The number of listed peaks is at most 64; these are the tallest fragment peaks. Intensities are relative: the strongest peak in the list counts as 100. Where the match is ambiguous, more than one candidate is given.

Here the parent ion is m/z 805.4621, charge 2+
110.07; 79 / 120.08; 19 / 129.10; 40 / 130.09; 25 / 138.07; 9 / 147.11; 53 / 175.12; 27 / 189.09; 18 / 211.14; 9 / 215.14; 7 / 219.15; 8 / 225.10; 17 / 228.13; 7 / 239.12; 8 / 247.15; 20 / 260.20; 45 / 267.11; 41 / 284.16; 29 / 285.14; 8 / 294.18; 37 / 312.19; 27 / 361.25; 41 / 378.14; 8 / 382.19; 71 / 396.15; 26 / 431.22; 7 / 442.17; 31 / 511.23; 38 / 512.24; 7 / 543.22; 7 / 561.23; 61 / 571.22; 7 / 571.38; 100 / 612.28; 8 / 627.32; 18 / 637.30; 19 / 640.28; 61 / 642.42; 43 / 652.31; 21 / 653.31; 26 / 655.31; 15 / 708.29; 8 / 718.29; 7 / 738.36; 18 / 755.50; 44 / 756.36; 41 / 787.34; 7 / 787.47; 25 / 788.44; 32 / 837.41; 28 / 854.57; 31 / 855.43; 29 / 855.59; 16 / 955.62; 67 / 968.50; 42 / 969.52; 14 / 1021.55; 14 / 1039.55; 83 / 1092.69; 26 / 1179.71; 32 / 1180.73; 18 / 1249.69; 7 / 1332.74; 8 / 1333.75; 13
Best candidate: TSLESHTVLAPLTLK (99%)
PTMs: none
Error: +0.6 ppm
Intensity explained: 62%
Cleavages seen: 11 of 14
Protein's organism: Homo sapiens
Fragment ions: 110.07: Imm-H, 129.10: y1-H2O, 130.09: y1-NH3, 147.11: y1, 189.09: b2, 211.14: int. PL, 215.14: int. LT, 225.10: int. SH, 239.12: int. HT, 260.20: y2, 284.16: b3-H2O, 294.18: int. PLT-H2O, 312.19: int. PLT, 361.25: y3, 431.22: b4, 571.38: y5, 627.32: a6, 637.30: b6-H2O, 642.42: y6, 655.31: b6, 755.50: y7, 756.36: b7, 837.41: b8-H2O, 854.57: y8, 855.43: b8, 955.62: y9, 968.50: b9, 1021.55: b10-H2O, 1039.55: b10, 1092.69: y10, 1179.71: y11, 1249.69: b12

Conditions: In terms of species, the sample is from Homo sapiens. Protease: trypsin. MS2 fragmentation method: HCD.